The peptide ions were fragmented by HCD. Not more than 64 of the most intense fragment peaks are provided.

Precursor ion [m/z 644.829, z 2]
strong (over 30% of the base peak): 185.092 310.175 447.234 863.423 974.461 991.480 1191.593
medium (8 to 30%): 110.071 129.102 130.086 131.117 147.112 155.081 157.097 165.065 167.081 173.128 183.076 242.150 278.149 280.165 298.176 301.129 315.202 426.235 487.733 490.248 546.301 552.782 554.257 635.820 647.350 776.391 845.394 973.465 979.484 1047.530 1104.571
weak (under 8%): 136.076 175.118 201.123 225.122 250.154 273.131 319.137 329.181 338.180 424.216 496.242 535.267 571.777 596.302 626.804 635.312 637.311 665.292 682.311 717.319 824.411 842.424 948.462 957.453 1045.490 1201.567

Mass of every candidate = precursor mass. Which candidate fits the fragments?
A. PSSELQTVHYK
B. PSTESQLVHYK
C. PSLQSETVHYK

C: PSLQSETVHYK.

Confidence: very high
Assignments:
110.07  immonium H
129.10  y1-H2O
130.09  y1-NH3
136.08  immonium Y
147.11  y1
157.10  a2
167.08  b2-H2O
173.13  internal-SL-CO
185.09  b2
201.12  internal-SL
242.15  internal-LQ
280.17  b3-H2O
298.18  b3
301.13  internal-HY
310.18  y2
329.18  internal-SLQ
338.18  internal-TVH
426.24  b4
447.23  y3
487.73  y8-NH3²⁺
490.25  b9²⁺
496.24  y8²⁺
546.30  y4
552.78  y9²⁺
571.78  b10²⁺
596.30  y10²⁺
635.82  p-H2O²⁺
647.35  y5
776.39  y6
824.41  b8-H2O
842.42  b8
863.42  y7
973.47  y8-H2O
974.46  y8-NH3
979.48  b9
991.48  y8
1104.57  y9
1191.59  y10